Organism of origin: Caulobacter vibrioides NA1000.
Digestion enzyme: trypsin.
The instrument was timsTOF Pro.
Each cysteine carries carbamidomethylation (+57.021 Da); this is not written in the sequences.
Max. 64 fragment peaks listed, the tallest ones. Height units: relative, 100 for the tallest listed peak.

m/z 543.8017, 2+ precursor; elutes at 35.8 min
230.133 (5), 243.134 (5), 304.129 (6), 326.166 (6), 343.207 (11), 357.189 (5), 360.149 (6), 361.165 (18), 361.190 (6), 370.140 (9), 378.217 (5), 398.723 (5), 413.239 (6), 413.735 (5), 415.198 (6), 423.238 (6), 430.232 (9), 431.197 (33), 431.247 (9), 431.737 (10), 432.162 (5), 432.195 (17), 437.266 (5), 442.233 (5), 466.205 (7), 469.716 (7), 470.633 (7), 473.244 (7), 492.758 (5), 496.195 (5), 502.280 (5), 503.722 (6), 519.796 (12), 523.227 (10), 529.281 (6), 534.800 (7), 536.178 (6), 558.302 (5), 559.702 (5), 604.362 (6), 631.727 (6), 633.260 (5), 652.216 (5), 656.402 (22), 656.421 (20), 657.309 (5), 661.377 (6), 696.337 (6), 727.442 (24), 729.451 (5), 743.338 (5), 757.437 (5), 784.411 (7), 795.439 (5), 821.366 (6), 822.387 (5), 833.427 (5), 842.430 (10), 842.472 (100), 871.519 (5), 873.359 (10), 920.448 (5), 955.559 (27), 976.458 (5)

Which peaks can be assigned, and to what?
343.207 is y3 +PAR, 656.402 is y6 +ILS, 727.442 is y7 +A, 842.472 is y8 +D, 955.559 is y9 +I, 431.197 is b4, 534.800 is precursor-18(2+), 413.239 is int. IDAI

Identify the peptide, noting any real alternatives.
{"MIDAILSPAR": "99%"}

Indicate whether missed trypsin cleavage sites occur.
No.